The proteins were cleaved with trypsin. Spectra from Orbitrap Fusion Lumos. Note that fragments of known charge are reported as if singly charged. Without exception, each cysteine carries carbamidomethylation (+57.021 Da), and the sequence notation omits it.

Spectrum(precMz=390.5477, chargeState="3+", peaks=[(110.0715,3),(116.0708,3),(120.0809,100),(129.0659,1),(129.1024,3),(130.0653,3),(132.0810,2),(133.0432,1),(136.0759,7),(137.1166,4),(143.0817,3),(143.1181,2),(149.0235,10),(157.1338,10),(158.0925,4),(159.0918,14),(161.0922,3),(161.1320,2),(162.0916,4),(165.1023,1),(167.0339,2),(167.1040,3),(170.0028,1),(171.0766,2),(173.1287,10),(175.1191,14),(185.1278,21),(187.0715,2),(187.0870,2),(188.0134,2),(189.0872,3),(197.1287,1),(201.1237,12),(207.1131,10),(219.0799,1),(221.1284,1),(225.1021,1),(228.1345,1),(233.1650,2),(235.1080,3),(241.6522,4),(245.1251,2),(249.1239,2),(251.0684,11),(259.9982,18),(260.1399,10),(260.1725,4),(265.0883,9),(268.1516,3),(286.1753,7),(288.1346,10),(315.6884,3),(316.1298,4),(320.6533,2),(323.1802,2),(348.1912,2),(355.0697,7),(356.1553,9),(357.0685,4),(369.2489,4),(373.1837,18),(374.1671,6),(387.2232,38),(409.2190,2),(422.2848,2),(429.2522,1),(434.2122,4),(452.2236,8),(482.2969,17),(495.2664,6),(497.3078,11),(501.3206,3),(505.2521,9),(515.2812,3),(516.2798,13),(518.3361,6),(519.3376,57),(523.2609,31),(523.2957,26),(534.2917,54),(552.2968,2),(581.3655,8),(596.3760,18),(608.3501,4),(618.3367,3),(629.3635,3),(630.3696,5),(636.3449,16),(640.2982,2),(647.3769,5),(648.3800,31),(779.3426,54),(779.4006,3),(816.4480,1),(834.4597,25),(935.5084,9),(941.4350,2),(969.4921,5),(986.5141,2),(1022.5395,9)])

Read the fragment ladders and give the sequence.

Precursor m/z = 390.5477, charge = 3+, neutral mass = 1168.621 Da.

Start at 19.018 (water plus a proton) and follow the y series from the C-terminus:
y1 185.1278: +166.1100 = R(+10.01)
y2 286.1753: +101.0475 = T
y3 387.2232: +101.0479 = T
y4 534.2917: +147.0685 = F
y5 647.3769: +113.0852 = L/I
Gap from the last y ion to MH+: 522.25 = an open gap

The b series is read from the N-terminus and starts from a proton (1.007):
b? 323.1802: +322.1729 = an open gap
b? 452.2236: +129.0434 = E
b? 523.2609: +71.0373 = A
b? 636.3449: +113.0840 = L/I

Together the steps give [gap 322.1729]EALFTTR(+10), with each open stretch written as its mass. L stands for leucine or isoleucine, which have the same mass.

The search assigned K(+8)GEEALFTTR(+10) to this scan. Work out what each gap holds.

322.1729: K(+8)GE, 322.173 by calculation
Its calculated mass is 1168.621 Da, and the precursor gives 1168.621.

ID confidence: firm
Marked peaks:
y1 +R(+10) 185.1278
y2 +T 286.1753
y3 +T 387.2232
y4 +F 534.2917
y5 +L 647.3769
b3 +K(+8)GE 323.1802
b3++ 162.0916
b4 +E 452.2236
b5 +A 523.2609
b6 +L 636.3449
y4-H2O 516.2798
y5-H2O 629.3635
b4-H2O 434.2122
b5-H2O 505.2521
b6-H2O 618.3367
a5 495.2664
a6 608.3501
imm F 120.0809